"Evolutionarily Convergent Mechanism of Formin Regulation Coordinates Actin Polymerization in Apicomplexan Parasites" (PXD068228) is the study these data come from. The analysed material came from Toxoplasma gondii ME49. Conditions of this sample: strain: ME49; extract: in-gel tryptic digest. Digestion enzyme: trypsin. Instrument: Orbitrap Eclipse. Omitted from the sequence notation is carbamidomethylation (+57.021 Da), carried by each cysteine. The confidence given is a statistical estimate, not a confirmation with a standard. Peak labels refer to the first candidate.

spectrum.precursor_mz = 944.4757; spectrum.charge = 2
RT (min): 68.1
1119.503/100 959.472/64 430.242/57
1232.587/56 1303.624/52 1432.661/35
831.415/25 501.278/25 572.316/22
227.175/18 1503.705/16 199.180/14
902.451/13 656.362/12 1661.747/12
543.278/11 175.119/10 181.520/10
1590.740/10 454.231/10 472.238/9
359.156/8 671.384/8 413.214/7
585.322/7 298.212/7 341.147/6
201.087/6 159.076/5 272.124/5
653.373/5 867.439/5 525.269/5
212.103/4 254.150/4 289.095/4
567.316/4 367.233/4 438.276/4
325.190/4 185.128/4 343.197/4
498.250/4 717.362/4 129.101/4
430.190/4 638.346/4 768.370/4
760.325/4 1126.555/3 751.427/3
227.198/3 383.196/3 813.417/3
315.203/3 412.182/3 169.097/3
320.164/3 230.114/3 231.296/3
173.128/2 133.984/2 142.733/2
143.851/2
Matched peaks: 175.119 -> y_1 | 430.242 -> y_4 | 501.278 -> y_5 | 572.316 -> y_6 | 671.384 -> y_7 | 831.415 -> y_8 | 902.451 -> y_9 | 959.472 -> y_10 | 1119.503 -> y_11 | 1232.587 -> y_12 | 1303.624 -> y_13 | 1432.661 -> y_14 | 1503.705 -> y_15 | 1590.740 -> y_16 | 227.175 -> b_2 | 298.212 -> b_3 | 585.322 -> b_6 | 656.362 -> b_7 | 413.214 -> y_4-NH3 | 653.373 -> y_7-H2O | 367.233 -> b_4-H2O | 438.276 -> b_5-H2O | 567.316 -> b_6-H2O | 638.346 -> b_7-H2O | 751.427 -> b_8-H2O | 199.180 -> a_2 | 159.076 -> int AS | 169.097 -> int AP | 185.128 -> int LA | 201.087 -> int AE | 212.103 -> int ASA-H2O | 230.114 -> int ASA | 272.124 -> int AEA | 289.095 -> int CGA | 343.197 -> int LASA | 359.156 -> int ASAE
Rank 1: LLASAEALCGACVAAPASR
Confidence: almost certain
Molecular formula: C78H134N24O26S2; Calculated monoisotopic mass: 1886.9343 Da; Matched intensity: 83%; Bond coverage: 15 of 18; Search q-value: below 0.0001; Source protein: HEAT repeat-containing protein 1 (TGME49_311030, A0A125YY44); Taxon: Toxoplasma gondii; Measured neutral mass: 1886.937 Da